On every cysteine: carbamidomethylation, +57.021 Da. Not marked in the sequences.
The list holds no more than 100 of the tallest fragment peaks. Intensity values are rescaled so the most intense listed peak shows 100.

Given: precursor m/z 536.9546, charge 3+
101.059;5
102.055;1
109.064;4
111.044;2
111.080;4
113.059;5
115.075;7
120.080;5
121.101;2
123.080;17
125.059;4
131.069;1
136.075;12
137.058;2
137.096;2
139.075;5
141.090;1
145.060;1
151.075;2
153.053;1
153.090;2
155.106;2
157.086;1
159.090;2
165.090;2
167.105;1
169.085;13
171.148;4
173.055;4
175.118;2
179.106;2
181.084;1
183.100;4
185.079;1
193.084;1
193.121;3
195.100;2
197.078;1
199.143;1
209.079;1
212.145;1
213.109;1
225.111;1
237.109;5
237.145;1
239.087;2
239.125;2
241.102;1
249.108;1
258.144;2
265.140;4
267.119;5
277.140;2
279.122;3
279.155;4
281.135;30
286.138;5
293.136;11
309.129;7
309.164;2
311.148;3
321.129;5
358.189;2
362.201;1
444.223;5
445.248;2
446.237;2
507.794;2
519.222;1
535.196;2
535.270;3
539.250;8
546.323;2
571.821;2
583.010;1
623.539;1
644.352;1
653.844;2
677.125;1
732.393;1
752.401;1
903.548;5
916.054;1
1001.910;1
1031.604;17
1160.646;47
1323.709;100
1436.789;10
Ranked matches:
* DGLYEQAFQLLRR, probability 98%
Modified residues: none
Theoretical neutral mass: 1607.8420 Da
Mass error: -0.0 ppm
Intensity explained: 48%
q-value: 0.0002
From protein: Tumor necrosis factor receptor type 1-associated DEATH domain protein (Tradd, Q3U0V2)
Protein's organism: Mus musculus
Neutral mass: 1607.842 Da
Order taken from the database: D1-G2, A7-R12
Fragment ions: 102.055 -> immonium E, 120.080 -> immonium F, 136.075 -> immonium Y, 145.060 -> a2+, 173.055 -> b2+, 175.118 -> y1+, 258.144 -> a3+, 286.138 -> b3+, 507.794 -> y8-NH3++, 571.821 -> y9-H2O++, 653.844 -> y10-NH3++, 903.548 -> y7+, 1031.604 -> y8+, 1160.646 -> y9+, 1323.709 -> y10+, 1436.789 -> y11+

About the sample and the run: The study covers Homo sapiens and Mus musculus. Experimental condition: method: HCD, Orbitrap MS/MS peak list (MaxQuant). The digesting enzyme was trypsin. Multiply charged fragments may be listed at their singly charged m/z, since the data were charge-deconvoluted.